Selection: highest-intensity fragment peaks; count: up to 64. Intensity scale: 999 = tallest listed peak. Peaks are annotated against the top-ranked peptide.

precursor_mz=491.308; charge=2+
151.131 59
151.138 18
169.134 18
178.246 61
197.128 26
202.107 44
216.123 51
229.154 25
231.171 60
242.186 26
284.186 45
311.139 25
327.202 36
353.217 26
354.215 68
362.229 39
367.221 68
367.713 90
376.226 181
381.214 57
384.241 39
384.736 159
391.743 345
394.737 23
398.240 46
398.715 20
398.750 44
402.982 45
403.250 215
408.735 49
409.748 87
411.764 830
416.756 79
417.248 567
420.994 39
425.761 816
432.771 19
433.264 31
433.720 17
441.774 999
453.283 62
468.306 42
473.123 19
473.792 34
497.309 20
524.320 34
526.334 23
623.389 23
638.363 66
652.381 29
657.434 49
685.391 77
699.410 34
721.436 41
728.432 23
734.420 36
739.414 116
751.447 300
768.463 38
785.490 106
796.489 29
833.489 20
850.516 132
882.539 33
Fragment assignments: [(231.171, "y2+"), (657.434, "y6+"), (785.490, "y7+"), (882.539, "y8+"), (441.774, "y8++"), (197.128, "b2+"), (453.283, "b4+"), (524.320, "b5+"), (638.363, "b6+"), (751.447, "b7+"), (376.226, "b7++"), (850.516, "b8+"), (425.761, "b8++"), (768.463, "y7-NH3+"), (384.736, "y7-NH3++"), (433.264, "y8-NH3++"), (734.420, "b7-NH3+"), (367.221, "b7-H2O++"), (367.713, "b7-NH3++"), (833.489, "b8-NH3+"), (416.756, "b8-H2O++"), (417.248, "b8-NH3++"), (169.134, "a2+"), (327.202, "internal NLV"), (354.215, "internal PQK"), (398.240, "internal ANLV"), (652.381, "internal PQKANL")]
Suggested sequence: VPQKANLVL
Reliability: near certain, 99%
PTMs: none
Formula: C45H80N12O12
Theoretical neutral mass: 980.6019 Da
Intensity explained: 60%
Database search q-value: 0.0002
Protein's organism: Homo sapiens
Stretches of unproven order: none

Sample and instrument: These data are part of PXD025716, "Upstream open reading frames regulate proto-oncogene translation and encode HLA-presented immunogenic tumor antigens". In terms of species, the sample is from Homo sapiens. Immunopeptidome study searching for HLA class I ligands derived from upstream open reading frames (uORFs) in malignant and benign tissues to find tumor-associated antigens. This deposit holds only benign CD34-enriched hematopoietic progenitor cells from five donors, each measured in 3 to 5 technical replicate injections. Recorded for this sample: material: CD34-enriched hematopoietic progenitor cells from mobilized blood; clinical group: benign (no hematological malignancy); extract: HLA class I peptides (W6/32 immunoaffinity); method: nano-LC-MS/MS, Orbitrap Fusion Lumos, CID, positive. No protease was used to prepare these peptides. Ion dissociation was performed by CID.